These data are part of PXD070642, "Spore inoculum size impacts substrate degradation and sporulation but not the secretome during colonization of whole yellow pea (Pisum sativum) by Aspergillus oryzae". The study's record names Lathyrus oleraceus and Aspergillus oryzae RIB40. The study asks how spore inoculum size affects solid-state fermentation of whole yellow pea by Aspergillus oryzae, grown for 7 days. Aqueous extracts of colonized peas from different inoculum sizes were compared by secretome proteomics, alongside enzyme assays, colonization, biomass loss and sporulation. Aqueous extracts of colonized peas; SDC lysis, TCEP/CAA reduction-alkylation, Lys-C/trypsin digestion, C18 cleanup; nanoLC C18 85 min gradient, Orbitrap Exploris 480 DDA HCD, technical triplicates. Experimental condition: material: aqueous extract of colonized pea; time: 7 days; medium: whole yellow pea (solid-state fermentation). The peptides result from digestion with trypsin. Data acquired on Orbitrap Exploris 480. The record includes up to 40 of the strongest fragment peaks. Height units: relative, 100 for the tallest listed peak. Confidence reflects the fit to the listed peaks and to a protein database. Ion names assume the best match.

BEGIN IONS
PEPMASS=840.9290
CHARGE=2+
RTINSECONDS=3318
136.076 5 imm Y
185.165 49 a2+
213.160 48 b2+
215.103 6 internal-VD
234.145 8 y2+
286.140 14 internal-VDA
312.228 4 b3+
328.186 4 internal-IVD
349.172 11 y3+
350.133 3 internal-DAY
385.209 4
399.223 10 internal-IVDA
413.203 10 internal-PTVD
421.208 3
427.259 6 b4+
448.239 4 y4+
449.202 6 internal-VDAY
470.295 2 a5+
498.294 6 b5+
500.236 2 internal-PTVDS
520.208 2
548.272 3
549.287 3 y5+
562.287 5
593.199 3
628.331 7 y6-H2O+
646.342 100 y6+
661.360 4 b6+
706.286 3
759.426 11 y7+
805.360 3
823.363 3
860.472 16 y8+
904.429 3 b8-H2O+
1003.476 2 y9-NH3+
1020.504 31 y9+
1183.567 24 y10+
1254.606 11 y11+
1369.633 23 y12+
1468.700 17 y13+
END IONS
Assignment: VIVDAYC[+57.0215]TIPTVDSK - very high
Molecular formula: C74H121N17O25S | Calculated monoisotopic mass: 1679.8440 Da | Mass error: -0.3 ppm | Cleavages seen: 12 of 14 | Taxon: Aspergillus oryzae | Measured neutral mass: 1679.843 Da | Order not fixed by the main ion series: V1-I2, S14-K15